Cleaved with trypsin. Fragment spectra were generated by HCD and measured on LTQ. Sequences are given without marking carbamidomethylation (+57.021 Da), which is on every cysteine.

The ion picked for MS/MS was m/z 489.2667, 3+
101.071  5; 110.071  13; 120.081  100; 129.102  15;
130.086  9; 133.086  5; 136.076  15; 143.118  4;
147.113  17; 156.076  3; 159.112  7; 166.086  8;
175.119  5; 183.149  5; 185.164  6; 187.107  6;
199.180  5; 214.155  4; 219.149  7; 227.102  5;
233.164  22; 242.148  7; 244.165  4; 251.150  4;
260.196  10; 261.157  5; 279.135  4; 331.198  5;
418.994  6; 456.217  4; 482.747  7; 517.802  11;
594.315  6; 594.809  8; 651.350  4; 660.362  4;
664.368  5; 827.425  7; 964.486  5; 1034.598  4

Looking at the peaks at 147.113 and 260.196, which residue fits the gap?
A residue mass of 113.084, that of leucine or isoleucine (L/I), matches the observed gap of 113.083.

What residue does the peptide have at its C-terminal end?
K, lysine.

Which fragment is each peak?
101.071 = imm. Q, 110.071 = imm. H, 120.081 = imm. F, 129.102 = y1-H2O, 130.086 = y1-NH3, 136.076 = imm. Y, 147.113 = y1, 214.155 = internal LQ-CO, 233.164 = a2, 242.148 = internal LQ, 251.150 = internal LH, 260.196 = y2, 261.157 = b2, 482.747 = y7++, 594.315 = y9-H2O++, 594.809 = y9-NH3++, 664.368 = y5, 827.425 = y6, 964.486 = y7

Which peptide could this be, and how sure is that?
FLQLHYFQELK
Assignment confidence: 0.99

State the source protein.
Alpha-barbatene synthase (BS, Q4KSH9), residues 243 to 253 (other genes whose proteins hold it: 2).

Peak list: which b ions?
b2.

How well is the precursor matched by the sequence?
The error is +1.2 ppm, given a calculated m/z of 489.2661.

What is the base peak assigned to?
At m/z 120.081 the ion is imm. F, which denotes the immonium ion of phenylalanine.